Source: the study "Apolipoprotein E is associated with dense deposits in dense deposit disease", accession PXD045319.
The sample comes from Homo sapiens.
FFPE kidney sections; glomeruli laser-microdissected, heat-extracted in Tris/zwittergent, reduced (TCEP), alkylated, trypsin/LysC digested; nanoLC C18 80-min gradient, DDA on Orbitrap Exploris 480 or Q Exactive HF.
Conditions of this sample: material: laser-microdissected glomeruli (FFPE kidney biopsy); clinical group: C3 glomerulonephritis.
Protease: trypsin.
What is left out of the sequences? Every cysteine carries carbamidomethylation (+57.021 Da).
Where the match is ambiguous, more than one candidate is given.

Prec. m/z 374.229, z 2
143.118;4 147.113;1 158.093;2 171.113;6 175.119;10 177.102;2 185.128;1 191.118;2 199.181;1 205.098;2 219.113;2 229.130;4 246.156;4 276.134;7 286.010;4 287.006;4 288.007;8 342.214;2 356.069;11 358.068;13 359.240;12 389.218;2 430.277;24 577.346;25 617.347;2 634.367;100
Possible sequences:
1. IGFALAR 70%
2. IGFAIAR 25%
Measured neutral mass: 746.443 Da
Ion assignments (top candidate):
634.367: y6
577.346: y5
430.277: y4
359.240: y3
175.119: y1
276.134: internal GFA
171.113: b2
229.130: y2-17
143.118: a2
246.156: y2
191.118: internal FA-28
177.102: internal GF-28
342.214: y3-17
158.093: y1-17
389.218: b4
219.113: internal FA
205.098: internal GF
185.128: internal AL